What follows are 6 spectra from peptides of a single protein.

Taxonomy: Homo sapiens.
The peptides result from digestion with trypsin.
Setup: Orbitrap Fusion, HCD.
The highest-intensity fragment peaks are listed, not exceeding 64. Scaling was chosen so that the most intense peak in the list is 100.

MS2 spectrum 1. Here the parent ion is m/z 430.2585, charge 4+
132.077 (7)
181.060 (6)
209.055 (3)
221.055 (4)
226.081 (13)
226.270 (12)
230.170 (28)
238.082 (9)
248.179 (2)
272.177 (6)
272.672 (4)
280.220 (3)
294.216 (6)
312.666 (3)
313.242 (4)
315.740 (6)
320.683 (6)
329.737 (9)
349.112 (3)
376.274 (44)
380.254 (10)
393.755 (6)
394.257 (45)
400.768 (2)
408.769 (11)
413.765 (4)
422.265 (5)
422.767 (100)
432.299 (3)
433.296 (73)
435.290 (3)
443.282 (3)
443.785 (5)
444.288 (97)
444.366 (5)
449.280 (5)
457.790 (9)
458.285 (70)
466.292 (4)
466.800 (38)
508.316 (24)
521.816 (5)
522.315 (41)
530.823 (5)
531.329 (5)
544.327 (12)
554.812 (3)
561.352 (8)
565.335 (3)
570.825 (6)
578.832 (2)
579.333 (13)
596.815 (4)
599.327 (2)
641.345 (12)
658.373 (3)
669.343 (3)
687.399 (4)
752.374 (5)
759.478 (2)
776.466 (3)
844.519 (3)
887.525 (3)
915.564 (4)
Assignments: 230.170 (tag ion); 294.216 (b1++); 329.737 (b2++); 376.274 (y1); 394.257 (b3++); 413.765 (b4-H2O++); 422.767 (b4++); 433.296 (y2); 449.280 (b5-H2O++); 458.285 (b5++); 522.315 (b6++); 544.327 (y3-NH3); 561.352 (y3); 570.825 (b7-NH3++); 579.333 (b7++); 658.373 (y4-NH3); 844.519 (b4); 915.564 (b5)
Call: (tmt)-K(tmt)AEGAQNQGK(tmt) (confident, 99%)

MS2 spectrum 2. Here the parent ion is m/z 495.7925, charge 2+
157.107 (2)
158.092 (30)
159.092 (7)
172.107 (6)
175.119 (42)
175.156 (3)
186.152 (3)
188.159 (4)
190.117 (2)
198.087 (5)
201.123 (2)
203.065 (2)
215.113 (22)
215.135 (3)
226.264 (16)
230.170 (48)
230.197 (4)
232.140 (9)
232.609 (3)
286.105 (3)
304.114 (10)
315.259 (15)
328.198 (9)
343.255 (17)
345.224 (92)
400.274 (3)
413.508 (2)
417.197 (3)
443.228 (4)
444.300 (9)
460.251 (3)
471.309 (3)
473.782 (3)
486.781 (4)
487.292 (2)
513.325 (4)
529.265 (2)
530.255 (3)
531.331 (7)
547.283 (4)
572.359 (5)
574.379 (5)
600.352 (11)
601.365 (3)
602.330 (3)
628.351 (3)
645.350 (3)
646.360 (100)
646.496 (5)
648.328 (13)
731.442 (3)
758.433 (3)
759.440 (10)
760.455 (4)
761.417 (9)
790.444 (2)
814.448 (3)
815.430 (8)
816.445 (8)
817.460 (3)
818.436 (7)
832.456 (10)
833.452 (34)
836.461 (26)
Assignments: 157.107 (y1-H2O); 158.092 (y1-NH3); 175.119 (y1); 203.065 (int(SD)); 215.113 (y2-NH3); 230.170 (tag ion); 232.140 (y2); 286.105 (int(TSD-H2O)); 304.114 (int(TSD)); 315.259 (a1); 328.198 (y3-NH3); 343.255 (b1); 345.224 (y3); 417.197 (int(TSDL)); 443.228 (y4-NH3); 444.300 (b2); 460.251 (y4); 486.781 (p-H2O++); 513.325 (b3-H2O); 530.255 (y5-NH3); 531.331 (b3); 547.283 (y5); 628.351 (b4-H2O); 646.360 (b4); 648.328 (y6); 759.440 (b5)
Call: (tmt)-LTSDLGR (confident, 99%)

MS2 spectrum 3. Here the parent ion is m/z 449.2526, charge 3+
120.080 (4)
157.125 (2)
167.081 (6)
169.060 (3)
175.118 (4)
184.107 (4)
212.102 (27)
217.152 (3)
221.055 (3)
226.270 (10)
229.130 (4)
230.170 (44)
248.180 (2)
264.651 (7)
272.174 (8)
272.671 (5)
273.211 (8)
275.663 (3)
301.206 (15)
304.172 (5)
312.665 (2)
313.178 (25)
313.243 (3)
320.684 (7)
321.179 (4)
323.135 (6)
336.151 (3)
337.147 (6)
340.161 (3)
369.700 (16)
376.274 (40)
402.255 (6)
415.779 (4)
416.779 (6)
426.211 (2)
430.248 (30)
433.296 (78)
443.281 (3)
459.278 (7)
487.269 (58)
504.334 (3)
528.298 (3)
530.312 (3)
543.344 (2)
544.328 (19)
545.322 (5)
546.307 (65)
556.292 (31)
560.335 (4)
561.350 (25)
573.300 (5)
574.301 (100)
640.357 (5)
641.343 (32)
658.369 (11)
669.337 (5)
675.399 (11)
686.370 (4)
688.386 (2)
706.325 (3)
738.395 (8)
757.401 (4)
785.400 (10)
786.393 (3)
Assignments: 184.107 (int(PN-CO)); 212.102 (int(PN)); 217.152 (y2++); 230.170 (tag ion); 272.671 (y3-NH3++); 273.211 (a1); 301.206 (b1); 340.161 (int(PNQ)); 376.274 (y1); 402.255 (a2); 430.248 (b2); 433.296 (y2); 459.278 (a3); 487.269 (b3); 543.344 (y3-H2O); 544.328 (y3-NH3); 546.307 (a4); 556.292 (b4-H2O); 561.350 (y3); 574.301 (b4); 658.369 (y4-NH3); 675.399 (y4); 757.401 (a6); 785.400 (b6)
Call: (tmt)-AEGSPNQGK(tmt) (confident, 99%)

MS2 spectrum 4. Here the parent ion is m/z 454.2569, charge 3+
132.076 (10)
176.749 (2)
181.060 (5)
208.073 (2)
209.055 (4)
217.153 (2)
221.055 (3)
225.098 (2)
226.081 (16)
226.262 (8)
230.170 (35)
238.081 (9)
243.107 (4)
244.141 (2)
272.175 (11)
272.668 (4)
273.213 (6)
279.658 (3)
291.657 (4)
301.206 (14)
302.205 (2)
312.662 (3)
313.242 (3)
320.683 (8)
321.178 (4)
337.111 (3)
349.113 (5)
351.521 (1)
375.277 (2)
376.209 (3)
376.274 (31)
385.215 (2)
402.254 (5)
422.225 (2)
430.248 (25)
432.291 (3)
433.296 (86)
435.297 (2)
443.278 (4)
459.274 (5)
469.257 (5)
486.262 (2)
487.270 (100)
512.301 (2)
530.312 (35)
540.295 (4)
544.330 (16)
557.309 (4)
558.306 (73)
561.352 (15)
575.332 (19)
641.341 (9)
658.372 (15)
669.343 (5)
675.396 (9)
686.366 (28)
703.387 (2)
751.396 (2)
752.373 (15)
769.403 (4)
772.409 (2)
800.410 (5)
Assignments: 217.153 (y2++); 230.170 (tag ion); 243.107 (int(QN)); 272.668 (y3-NH3++); 273.213 (a1); 301.206 (b1); 376.274 (y1); 402.254 (a2); 430.248 (b2); 433.296 (y2); 459.274 (a3); 469.257 (b3-H2O); 487.270 (b3); 530.312 (a4); 540.295 (b4-H2O); 544.330 (y3-NH3); 558.306 (b4); 561.352 (y3); 658.372 (y4-NH3); 669.343 (b5-NH3); 675.396 (y4); 686.366 (b5); 772.409 (a6); 800.410 (b6)
Call: (tmt)-AEGAQNQGK(tmt) (confident, 99%)

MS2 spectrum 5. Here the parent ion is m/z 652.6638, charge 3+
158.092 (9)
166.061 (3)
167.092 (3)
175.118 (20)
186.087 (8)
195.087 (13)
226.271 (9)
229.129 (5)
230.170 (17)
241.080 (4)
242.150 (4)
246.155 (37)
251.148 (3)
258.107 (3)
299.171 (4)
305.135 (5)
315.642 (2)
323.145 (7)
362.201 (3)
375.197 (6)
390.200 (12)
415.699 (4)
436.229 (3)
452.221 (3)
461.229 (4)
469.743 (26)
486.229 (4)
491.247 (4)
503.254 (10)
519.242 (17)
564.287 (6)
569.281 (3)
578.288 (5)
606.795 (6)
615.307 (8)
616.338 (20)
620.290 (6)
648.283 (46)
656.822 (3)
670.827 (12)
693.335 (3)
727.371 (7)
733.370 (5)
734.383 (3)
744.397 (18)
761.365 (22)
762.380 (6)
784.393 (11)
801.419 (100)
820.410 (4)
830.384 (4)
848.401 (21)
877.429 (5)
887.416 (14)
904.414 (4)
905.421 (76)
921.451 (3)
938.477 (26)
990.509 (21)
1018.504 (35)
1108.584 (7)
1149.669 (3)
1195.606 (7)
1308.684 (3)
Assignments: 158.092 (y1-NH3); 167.092 (int(HG-CO)); 175.118 (y1); 186.087 (int(GQ)); 195.087 (int(HG)); 229.129 (y2-NH3); 230.170 (tag ion); 242.150 (int(QL)); 246.155 (y2); 251.148 (int(LH)); 258.107 (int(QE)); 299.171 (int(GQL)); 323.145 (int(HGQ)); 362.201 (a1); 375.197 (y3); 390.200 (b1); 436.229 (int(LHGQ)); 461.229 (y8-NH3++); 469.743 (y8++); 486.229 (y4-NH3); 491.247 (a2); 503.254 (y4); 519.242 (b2); 569.281 (b8-H2O++); 578.288 (b8++); 606.795 (b9++); 616.338 (y5); 620.290 (a3); 648.283 (b3); 670.827 (b10++); 727.371 (b11++); 733.370 (a4); 744.397 (y6); 761.365 (b4); 784.393 (y7-NH3); 801.419 (y7); 820.410 (a5); 830.384 (b5-H2O); 848.401 (b5); 877.429 (a6); 887.416 (b6-H2O); 905.421 (b6); 921.451 (y8-NH3); 938.477 (y8); 990.509 (a7); 1018.504 (b7); 1108.584 (y10); 1195.606 (y11)
Call: (tmt)-C(cam)EELSGLHGQLQEAR (confident, 99%)

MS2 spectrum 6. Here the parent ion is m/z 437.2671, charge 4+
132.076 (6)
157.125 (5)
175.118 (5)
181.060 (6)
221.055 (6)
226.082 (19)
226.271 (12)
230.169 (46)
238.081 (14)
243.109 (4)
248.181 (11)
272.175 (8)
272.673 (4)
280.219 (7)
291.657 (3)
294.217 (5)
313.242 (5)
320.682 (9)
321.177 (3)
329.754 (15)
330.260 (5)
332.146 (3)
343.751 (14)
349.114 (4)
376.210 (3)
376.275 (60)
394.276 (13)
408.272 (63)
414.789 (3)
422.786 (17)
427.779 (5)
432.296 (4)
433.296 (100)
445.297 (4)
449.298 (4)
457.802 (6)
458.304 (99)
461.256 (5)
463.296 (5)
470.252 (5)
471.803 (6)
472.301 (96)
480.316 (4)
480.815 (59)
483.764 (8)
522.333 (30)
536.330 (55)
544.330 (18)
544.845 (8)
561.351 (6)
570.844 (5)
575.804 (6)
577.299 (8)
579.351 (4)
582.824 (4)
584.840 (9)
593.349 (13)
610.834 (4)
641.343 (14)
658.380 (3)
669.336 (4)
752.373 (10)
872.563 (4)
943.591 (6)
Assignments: 230.169 (tag ion); 243.109 (int(QN)); 294.217 (b1++); 343.751 (b2++); 376.275 (y1); 408.272 (b3++); 427.779 (b4-H2O++); 433.296 (y2); 463.296 (b5-H2O++); 472.301 (b5++); 536.330 (b6++); 544.330 (y3-NH3); 561.351 (y3); 584.840 (b7-NH3++); 593.349 (b7++); 872.563 (b4); 943.591 (b5)
Call: (tmt)-K(tmt)VEGAQNQGK(tmt) (confident, 99%)

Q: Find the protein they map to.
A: Ribosome-binding protein 1 (RRBP1, Q9P2E9).

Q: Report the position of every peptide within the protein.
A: KAEGAQNQGK (261-270), AEGAQNQGK (262-270), KVEGAQNQGK (301-310), AEGSPNQGK (580-588), CEELSGLHGQLQEAR (933-947), LTSDLGR (1359-1365).

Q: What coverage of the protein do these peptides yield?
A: 51 of its 1410 residues (4%).